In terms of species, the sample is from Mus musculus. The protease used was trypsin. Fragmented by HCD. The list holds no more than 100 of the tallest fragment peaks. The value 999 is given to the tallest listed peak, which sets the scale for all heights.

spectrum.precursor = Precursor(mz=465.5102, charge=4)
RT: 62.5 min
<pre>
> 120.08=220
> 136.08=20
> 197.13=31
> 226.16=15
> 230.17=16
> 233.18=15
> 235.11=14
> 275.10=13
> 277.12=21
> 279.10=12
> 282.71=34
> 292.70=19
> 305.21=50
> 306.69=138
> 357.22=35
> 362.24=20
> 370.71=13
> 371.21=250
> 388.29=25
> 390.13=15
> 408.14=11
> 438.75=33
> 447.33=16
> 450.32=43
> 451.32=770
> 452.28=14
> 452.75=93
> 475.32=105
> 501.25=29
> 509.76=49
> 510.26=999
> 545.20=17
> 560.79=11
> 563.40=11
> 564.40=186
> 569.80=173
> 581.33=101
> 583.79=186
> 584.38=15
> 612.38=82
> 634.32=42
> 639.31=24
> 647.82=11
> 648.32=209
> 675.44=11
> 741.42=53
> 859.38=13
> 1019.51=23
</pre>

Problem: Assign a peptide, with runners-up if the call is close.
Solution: (+304.21)-GIHEYDFEIK(+304.21) (confidence 99%)

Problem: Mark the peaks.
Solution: 510.26 is b6 2+; 451.32 is y1; 371.21 is b4 2+; 120.08 is F immonium; 648.32 is b8 2+; 564.40 is y2; 583.79 is b7 2+; 306.69 is b3 2+; 475.32 is b2; 452.75 is b5 2+; 612.38 is b3; 741.42 is b4; 305.21 is intact tag; 282.71 is y2 2+; 501.25 is b6-H2O 2+; 639.31 is b8-H2O 2+; 1019.51 is b6; 277.12 is int(FE); 362.24 is b1; 136.08 is Y immonium; 545.20 is int(HEYD); 447.33 is a2; 390.13 is int(EYD-H2O); 584.38 is a3; 226.16 is y1 2+; 279.10 is int(YD); 408.14 is int(EYD); 675.44 is y3-H2O

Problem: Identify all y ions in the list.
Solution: y1 and y2.